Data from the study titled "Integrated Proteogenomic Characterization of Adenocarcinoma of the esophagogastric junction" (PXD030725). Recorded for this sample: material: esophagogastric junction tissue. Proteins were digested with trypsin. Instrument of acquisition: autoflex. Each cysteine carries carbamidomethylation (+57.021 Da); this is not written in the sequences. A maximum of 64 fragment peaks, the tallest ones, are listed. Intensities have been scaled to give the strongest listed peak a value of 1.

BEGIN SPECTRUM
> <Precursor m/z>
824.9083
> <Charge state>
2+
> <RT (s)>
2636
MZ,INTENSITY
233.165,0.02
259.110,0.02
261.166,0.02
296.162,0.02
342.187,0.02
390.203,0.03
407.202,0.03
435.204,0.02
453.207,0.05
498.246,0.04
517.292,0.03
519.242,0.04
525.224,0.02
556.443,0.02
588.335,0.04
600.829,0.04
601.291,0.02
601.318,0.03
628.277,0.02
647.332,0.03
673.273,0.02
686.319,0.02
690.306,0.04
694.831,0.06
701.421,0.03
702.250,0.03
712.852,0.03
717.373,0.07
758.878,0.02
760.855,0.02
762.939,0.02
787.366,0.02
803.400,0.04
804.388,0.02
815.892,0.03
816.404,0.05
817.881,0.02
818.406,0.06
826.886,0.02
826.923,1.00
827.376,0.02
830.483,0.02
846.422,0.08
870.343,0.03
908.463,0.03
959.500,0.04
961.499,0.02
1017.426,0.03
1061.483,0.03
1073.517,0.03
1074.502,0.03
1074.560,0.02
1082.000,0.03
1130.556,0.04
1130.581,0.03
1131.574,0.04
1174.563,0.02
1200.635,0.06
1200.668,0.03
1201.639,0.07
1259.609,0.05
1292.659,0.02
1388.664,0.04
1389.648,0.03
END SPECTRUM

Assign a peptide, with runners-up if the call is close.
FLEEGNLEEAEIQK [0.99]

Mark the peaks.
[(846.422, "y7"), (717.373, "y6"), (694.831, "y12^2+"), (1259.609, "y11"), (816.404, "p-NH3^2+"), (1388.664, "y12"), (690.306, "b6"), (959.500, "y8"), (588.335, "y5"), (519.242, "b4"), (803.400, "b7"), (815.892, "p-H2O^2+"), (517.292, "y4"), (390.203, "b3"), (1061.483, "b9"), (1130.581, "y10"), (686.319, "y12-NH3^2+"), (673.273, "b6-NH3"), (233.165, "a2")]

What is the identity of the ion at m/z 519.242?
m/z 519.242 corresponds to b4, i.e. the first 4 residues (FLEE), charge 1+.

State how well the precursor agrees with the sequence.
Calculated m/z 824.9069 implies an error of +1.7 ppm.

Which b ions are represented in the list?
b3, b4, b6, b7 and b9.